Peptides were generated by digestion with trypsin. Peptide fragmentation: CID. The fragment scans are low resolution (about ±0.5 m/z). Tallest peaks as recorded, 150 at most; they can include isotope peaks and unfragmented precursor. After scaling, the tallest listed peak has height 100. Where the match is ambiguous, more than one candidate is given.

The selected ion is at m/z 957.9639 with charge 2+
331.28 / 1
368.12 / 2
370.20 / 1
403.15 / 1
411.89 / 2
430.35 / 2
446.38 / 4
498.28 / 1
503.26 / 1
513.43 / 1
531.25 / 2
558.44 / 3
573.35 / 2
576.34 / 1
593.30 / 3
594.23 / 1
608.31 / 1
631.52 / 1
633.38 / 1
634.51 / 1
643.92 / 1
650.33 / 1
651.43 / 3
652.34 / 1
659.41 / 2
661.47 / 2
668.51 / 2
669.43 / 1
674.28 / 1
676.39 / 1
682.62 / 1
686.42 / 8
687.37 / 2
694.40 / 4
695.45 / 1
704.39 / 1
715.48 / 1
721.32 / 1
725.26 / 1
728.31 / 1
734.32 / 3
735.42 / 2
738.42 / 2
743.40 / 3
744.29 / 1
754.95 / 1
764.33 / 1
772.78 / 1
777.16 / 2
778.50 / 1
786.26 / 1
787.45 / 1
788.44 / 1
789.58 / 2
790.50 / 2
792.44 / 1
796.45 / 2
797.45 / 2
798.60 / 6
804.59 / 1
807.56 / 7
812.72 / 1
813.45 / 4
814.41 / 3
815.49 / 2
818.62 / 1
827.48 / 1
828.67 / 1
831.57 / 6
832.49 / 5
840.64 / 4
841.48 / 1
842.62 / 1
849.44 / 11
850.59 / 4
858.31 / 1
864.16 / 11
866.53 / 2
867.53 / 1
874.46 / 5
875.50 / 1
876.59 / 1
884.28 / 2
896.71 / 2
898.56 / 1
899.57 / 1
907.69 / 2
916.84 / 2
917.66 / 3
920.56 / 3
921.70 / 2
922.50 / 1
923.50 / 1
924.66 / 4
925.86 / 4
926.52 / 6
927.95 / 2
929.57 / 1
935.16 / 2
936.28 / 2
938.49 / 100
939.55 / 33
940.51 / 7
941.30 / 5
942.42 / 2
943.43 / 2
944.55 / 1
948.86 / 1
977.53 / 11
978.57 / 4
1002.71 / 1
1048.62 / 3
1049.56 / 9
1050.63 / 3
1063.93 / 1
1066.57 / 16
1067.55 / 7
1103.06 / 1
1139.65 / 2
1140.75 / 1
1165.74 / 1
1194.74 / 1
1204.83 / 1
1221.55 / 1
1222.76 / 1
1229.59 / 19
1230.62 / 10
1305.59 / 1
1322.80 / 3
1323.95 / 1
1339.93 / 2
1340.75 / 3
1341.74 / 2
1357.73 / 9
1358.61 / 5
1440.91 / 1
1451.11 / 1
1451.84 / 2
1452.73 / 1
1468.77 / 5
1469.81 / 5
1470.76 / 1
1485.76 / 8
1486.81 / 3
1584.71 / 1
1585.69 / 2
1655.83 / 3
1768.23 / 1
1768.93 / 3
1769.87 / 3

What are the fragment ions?
446.38 -> y4, 593.30 -> y5, 694.40 -> y6, 938.49 -> y8, 1066.57 -> y9, 1229.59 -> y10, 1357.73 -> y11, 1485.76 -> y12, 743.40 -> y12^2, 807.56 -> y13^2, 864.16 -> y14^2, 430.35 -> b4, 558.44 -> b5, 686.42 -> b6, 849.44 -> b7, 977.53 -> b8, 1655.83 -> b14, 1768.93 -> b15, 920.56 -> y8-18, 1048.62 -> y9-18, 1049.56 -> y9-17, 1340.75 -> y11-17, 1468.77 -> y12-17, 668.51 -> b6-18, 831.57 -> b7-18, 1451.84 -> b12-18, 594.23 -> y5 13C, 687.37 -> b6 13C, 695.45 -> y6 13C, 850.59 -> b7 13C, 921.70 -> y8-18 13C, 939.55 -> y8 13C, 978.57 -> b8 13C, 1050.63 -> y9-17 13C, 1067.55 -> y9 13C, 1230.62 -> y10 13C, 1341.74 -> y11-17 13C, 1358.61 -> y11 13C, 1486.81 -> y12 13C, 1769.87 -> b15 13C

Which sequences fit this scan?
{"STLQQQYQPM[Oxidation]TFDAIK": "99%"}

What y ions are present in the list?
y4, y5, y6, y8, y9, y10, y11, y12, y13 and y14.

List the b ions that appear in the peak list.
b4, b5, b6, b7, b8, b14 and b15.